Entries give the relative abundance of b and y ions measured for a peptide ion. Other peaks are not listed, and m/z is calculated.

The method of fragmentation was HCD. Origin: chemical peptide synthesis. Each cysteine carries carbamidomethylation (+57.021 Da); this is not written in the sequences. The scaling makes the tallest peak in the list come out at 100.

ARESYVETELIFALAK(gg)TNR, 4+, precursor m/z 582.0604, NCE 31
175.119 7 y1+
228.146 2 b2+
289.162 9 y2+
304.145 1 b5++
316.677 5 y4++
352.196 14 y5++
353.680 4 b6++
357.188 2 b3+
390.210 35 y3+
408.738 17 y6++
418.201 4 b7++
444.220 7 b4+
444.257 5 y7++
468.725 4 b8++
517.791 25 y8++
533.246 3 b9++
574.333 20 y9++
607.283 100 b5+
630.875 13 y10++
632.347 38 y4+
695.396 7 y11++
703.385 69 y5+
706.352 63 b6+
745.920 7 y12++
810.441 5 y13++
816.469 39 y6+
835.394 33 b7+
887.506 45 y7+
936.442 6 b8+
1034.574 57 y8+
1065.485 11 b9+
1147.658 11 y9+
1178.569 4 b10+
1260.742 3 y10+

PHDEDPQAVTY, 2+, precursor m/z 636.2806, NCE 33
182.081 51 y1+
235.119 21 b2+
283.129 75 y2+
297.611 1 b5++
346.138 9 b6++
350.146 8 b3+
382.197 2 y3+
410.167 47 b7++
445.686 29 b8++
479.188 11 b4+
495.220 2 b9++
545.744 5 b10++
594.215 100 b5+
691.268 7 b6+
819.327 41 b7+
890.364 83 b8+
989.432 27 b9+
1090.480 3 b10+

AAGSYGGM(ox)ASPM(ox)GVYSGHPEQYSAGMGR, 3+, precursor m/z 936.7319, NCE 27
143.081 8 b2+
175.119 3 y1+
200.103 5 b3+
287.135 14 b4+
450.198 8 b5+
564.241 4 b7+
578.271 6 y6+
688.804 10 y13++
711.277 6 b8+
741.335 5 y7+
770.336 20 y14++
848.381 14 y16++
869.346 9 b10+
921.898 4 y17++
970.425 100 y18++
1013.941 50 y19++
1049.459 37 y20++
1095.489 39 y10+
1122.977 8 y21++
1151.488 27 y22++
1179.999 55 y23++
1232.548 6 y11+
1261.530 13 y24++
1269.524 3 b14+
1289.569 8 y12+
1376.601 7 y13+
1539.665 5 y14+

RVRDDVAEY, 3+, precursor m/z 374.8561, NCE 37
182.081 13 y1+
206.643 1 b3++
264.156 9 b4++
321.670 100 b5++
371.204 10 b6++
406.722 6 b7++
471.244 1 b8++

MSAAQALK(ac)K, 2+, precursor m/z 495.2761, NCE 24
147.113 34 y1+
219.080 45 b2+
290.117 24 b3+
317.218 23 y2+
350.721 3 y6++
361.154 15 b4+
386.240 15 y7++
429.756 15 y8++
430.302 17 y3+
489.213 4 b5+
501.340 43 y4+
560.250 4 b6+
629.398 46 y5+
673.334 4 b7+
700.435 56 y6+
771.472 97 y7+
843.439 5 b8+
858.504 100 y8+

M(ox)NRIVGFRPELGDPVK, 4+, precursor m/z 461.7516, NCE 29
147.113 20 y1+
209.597 4 b3++
246.181 3 y2+
266.139 3 b4++
315.673 1 b5++
343.234 54 y3+
418.187 15 b3+
458.261 2 y4+
501.258 1 b13+++
515.282 6 y5+
528.307 3 y14+++
531.271 23 b4+
544.295 2 b9++
566.321 12 y15+++
579.319 6 y10++
607.830 100 y11++
608.816 23 b10++
628.366 2 y6+
630.339 1 b5+
657.364 29 y12++
665.358 1 b11++
693.869 6 b12++
751.383 10 b13++
757.409 2 y7+
799.909 2 b14++

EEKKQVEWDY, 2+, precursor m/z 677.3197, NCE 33
182.081 83 y1+
259.092 14 b2+
297.108 100 y2+
387.187 7 b3+
483.187 24 y3+
515.282 33 b4+
529.269 9 b8++
548.277 15 y8++
586.783 47 b9++
612.230 3 y4+
612.798 6 y9++
643.341 30 b5+
742.409 42 b6+
871.452 49 b7+
967.452 20 y7+
1057.531 15 b8+
1095.547 19 y8+
1172.558 17 b9+

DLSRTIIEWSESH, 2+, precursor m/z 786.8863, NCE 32
156.077 100 y1+
229.118 3 b2+
243.109 58 y2+
372.151 11 y3+
459.183 21 y4+
464.759 2 b8++
472.251 4 b4+
573.299 2 b5+
645.263 12 y5+
672.831 3 y11++
686.383 8 b6+
709.352 1 b12++
729.373 15 y12++
774.305 9 y6+
799.467 18 b7+
887.389 6 y7+
928.510 34 b8+
1101.521 2 y9+
1114.589 14 b9+
1201.621 8 b10+
1330.664 21 b11+
1417.696 14 b12+

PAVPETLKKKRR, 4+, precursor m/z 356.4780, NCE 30
169.097 26 b2+
175.119 23 y1+
268.166 25 b3+
276.868 3 y6+++
294.209 9 y4++
310.550 8 y7+++
358.256 40 y5++
365.218 15 b4+
385.916 72 y9+++
414.798 36 y6++
459.315 2 y3+
465.322 56 y7++
494.261 6 b5+
529.843 39 y8++
578.370 100 y9++
587.410 2 y4+
595.309 2 b6+

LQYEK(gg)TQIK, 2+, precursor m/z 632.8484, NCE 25
147.113 7 y1+
242.150 47 b2+
260.197 3 y2+
388.255 3 y3+
405.213 5 b3+
489.303 8 y4+
503.254 1 b7++
512.277 14 y7++
534.256 2 b4+
576.306 12 y8++
731.441 11 y5+
776.394 3 b5+
860.484 18 y6+
877.441 4 b6+
1005.500 5 b7+
1023.547 100 y7+
1118.584 5 b8+
1151.605 2 y8+

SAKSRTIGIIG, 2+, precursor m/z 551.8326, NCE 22
159.076 2 b2+
189.123 19 y2+
359.229 2 y4+
372.722 2 b7++
401.233 2 b8++
457.775 61 b9++
472.798 15 y9++
508.317 2 y10++
514.317 100 b10++
530.305 1 b5+
744.436 5 b7+
801.458 3 b8+
816.494 7 y8+
914.542 23 b9+
944.589 2 y9+